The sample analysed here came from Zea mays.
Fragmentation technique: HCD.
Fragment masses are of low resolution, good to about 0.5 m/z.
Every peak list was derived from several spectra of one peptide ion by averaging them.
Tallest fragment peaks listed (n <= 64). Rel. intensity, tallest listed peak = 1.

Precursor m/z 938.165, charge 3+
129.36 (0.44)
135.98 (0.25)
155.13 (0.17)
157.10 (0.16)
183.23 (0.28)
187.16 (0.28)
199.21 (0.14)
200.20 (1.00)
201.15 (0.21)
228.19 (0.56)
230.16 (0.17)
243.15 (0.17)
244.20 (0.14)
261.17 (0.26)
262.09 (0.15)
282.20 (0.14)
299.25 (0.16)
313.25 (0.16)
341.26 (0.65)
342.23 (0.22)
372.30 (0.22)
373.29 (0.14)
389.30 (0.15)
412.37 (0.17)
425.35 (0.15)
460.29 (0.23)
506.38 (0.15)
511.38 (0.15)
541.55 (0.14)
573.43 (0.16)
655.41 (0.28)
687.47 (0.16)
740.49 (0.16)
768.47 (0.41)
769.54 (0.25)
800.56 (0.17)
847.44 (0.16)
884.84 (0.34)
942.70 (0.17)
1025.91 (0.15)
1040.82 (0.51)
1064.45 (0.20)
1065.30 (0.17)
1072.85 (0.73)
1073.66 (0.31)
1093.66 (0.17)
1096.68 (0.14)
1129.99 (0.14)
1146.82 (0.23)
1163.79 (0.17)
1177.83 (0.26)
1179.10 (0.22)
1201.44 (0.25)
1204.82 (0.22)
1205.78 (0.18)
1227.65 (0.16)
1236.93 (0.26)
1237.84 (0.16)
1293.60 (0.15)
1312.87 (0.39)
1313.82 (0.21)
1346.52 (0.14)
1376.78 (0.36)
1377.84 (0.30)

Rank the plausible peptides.
1. NLLAGSIPYSLGHLPNM(ox)FALNLAQNK (0.99)

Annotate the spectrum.
imm(Y)	135.98
a2	200.20
b2	228.19
y2-H2O	243.15
y2	261.17
a3	313.25
b3	341.26
y3	389.30
b4	412.37
y4	460.29
y5	573.43
y6	687.47
y7	800.56
y17(2+)	942.70
y19(2+)	1072.85
y21-H2O(2+)	1163.79
y22(2+)	1201.44
y23-H2O(2+)	1227.65
y23(2+)	1236.93
y24(2+)	1293.60
y12	1376.78
y12 M+1	1377.84

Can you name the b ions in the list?
b2, b3 and b4.